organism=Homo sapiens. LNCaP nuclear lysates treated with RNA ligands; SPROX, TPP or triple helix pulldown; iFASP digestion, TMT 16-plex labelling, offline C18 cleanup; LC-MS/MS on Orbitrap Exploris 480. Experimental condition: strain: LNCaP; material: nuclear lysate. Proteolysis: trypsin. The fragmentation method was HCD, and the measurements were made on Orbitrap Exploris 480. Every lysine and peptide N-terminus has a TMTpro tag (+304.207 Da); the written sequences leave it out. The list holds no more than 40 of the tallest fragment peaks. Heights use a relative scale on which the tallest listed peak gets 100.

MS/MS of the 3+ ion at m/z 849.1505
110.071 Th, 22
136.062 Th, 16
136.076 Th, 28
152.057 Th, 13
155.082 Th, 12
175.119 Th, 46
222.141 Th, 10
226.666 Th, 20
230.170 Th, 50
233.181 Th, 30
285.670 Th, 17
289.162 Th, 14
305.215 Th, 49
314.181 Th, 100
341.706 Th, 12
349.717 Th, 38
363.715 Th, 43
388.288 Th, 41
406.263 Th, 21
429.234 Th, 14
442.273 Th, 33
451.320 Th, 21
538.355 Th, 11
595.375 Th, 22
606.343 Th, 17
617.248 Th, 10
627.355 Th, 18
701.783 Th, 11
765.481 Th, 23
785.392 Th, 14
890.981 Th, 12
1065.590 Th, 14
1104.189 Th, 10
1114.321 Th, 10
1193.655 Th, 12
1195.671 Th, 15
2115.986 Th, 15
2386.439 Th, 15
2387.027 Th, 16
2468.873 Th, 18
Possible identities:
  TAEAGGVTGKGQDGIGSK (probable, 90%)
Elemental formula: C90[13C]21H188N24[15N]6O36 | Intensity explained: 21% | Bond coverage: 7 of 17 | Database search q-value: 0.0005 | From protein: Poly [ADP-ribose] polymerase 1 (PARP1, P09874) | Location: 88-105 | Observed mass: 2544.430 Da
Peak assignments: intact tag (305.215) | y5 (765.481) | y3 (595.375) | b1 (406.263) | y1 (451.320) | b3 (606.343) | y8 (1065.590) | b13++ (890.981) | y2 (538.355)